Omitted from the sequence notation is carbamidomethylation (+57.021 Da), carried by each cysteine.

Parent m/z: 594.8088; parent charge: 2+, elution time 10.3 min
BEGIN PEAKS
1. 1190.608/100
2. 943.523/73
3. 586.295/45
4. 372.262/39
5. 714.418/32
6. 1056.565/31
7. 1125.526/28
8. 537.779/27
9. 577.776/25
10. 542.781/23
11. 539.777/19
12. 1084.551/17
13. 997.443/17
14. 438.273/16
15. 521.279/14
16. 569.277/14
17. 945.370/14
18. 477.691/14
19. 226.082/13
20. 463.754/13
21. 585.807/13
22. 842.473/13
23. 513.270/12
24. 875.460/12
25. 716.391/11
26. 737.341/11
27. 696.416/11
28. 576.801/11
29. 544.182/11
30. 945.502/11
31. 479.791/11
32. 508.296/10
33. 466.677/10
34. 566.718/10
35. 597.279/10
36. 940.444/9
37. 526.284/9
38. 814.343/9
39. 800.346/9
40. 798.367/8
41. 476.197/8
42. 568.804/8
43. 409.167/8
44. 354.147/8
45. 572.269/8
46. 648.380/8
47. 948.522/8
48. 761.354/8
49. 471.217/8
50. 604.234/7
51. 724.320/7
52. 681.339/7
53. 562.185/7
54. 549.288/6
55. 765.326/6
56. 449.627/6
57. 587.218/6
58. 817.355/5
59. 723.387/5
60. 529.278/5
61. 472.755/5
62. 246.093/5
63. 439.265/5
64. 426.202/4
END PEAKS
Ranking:
1. NMTQENVPKK (prob. 99%)
PTMs: none | Elemental formula: C49H85N15O17S | Error: +5.2 ppm | Share of listed intensity explained: 35% | Bonds covered: 6 of 9 | Precursor neutral mass: 1187.603 Da
Peak identities: 372.26 [y3] | 714.42 [y6] | 842.47 [y7] | 943.52 [y8] | 537.78 [y9²⁺] | 246.09 [b2] | 604.23 [b5] | 817.36 [b7] | 696.42 [y6-H2O] | 463.75 [y8-NH3²⁺] | 1056.57 [y9-H2O] | 529.28 [y9-NH3²⁺] | 587.22 [b5-NH3] | 585.81 [precursor-H2O²⁺] | 586.30 [precursor-NH3²⁺] | 439.27 [internal NVPK]

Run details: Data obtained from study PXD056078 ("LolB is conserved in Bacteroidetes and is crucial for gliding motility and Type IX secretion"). The material is from Flavobacterium johnsoniae. The proteins were cleaved with trypsin. Measurements were performed with timsTOF Pro as the instrument.